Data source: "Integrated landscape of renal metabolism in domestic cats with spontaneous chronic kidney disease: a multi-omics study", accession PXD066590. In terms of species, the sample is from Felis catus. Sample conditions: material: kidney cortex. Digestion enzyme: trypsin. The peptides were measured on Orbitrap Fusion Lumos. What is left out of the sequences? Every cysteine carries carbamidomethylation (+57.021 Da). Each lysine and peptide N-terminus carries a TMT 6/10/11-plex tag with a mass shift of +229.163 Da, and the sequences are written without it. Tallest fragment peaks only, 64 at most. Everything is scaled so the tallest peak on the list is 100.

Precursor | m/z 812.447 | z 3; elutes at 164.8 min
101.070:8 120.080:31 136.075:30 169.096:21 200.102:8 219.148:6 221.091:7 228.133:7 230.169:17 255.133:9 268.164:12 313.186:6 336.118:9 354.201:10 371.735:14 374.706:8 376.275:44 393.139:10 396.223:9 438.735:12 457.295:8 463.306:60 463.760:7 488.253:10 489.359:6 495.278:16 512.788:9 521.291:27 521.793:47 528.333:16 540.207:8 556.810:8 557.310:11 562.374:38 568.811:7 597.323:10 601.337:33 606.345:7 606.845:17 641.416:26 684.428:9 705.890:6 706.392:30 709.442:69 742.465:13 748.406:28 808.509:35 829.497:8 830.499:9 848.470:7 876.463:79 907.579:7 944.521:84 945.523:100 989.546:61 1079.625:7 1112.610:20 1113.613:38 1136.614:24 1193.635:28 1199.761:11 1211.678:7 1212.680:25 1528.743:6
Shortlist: {"EELFQLFGYGDVVFVSK": "almost certain, 99%"}
PTMs: only the fixed ones
Elemental formula: C111[13C]8H177N21[15N]2O31
Share of listed intensity explained: 48%
Cleavages seen: 14 of 16
Protein: Carbohydrate kinase PfkB domain-containing protein (KHK, A0ABI7XFM4)
Protein positions: 222-238
Observed mass: 2434.319 Da
Peaks accounted for: 376.275 (y1) | 463.306 (y2) | 562.374 (y3) | 709.442 (y4) | 808.509 (y5) | 907.579 (y6) | 1079.625 (y8) | 488.253 (b2) | 601.337 (b3) | 748.406 (b4) | 876.463 (b5) | 989.546 (b6) | 1136.614 (b7) | 1193.635 (b8) | 1528.743 (b11) | 848.470 (a5) | 221.091 (internal-GY) | 336.118 (internal-YGD) | 393.139 (internal-GYGD) | 101.070 (imm(Q)) | 120.080 (imm(F)) | 136.075 (imm(Y)) | 230.169 (intact tag)